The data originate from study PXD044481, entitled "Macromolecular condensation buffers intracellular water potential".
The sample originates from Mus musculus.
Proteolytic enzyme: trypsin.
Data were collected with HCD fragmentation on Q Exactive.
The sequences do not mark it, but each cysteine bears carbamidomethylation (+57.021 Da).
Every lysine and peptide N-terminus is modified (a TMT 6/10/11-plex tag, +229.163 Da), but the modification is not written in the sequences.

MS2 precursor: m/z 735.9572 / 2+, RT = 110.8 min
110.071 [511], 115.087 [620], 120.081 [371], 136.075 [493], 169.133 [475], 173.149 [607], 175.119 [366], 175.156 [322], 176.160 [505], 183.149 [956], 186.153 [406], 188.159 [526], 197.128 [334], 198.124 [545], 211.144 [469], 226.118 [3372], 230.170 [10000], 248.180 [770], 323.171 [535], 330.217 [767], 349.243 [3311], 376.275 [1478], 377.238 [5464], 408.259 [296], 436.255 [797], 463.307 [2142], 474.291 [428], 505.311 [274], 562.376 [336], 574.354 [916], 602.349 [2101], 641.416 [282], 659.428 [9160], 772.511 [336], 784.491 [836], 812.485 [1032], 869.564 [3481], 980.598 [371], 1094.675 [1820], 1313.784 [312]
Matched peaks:
y1 +K: 376.275
y2 +S: 463.307
y3 +V: 562.376
y4 +P: 659.428
y4++: 330.217
y5 +I: 772.511
y6 +P: 869.564
y8 +PQ: 1094.675
b1 +F: 377.238
b2 +P: 474.291
b3 +Q: 602.349
b5 +PI: 812.485
y4-H2O: 641.416
y7-NH3: 980.598
a1: 349.243
a3: 574.354
a5: 784.491
int PV-CO: 169.133
int PI-CO: 183.149
int PV: 197.128
int PQ-CO: 198.124
int PI: 211.144
int PQ: 226.118
int PQP: 323.171
int PQPI: 436.255
imm(F): 120.081
cleaved tag: 230.170
Candidate: FPQPIPVSK, 99%
Error: -0.9 ppm
Species: Mus musculus
Order not fixed by the main ion series: none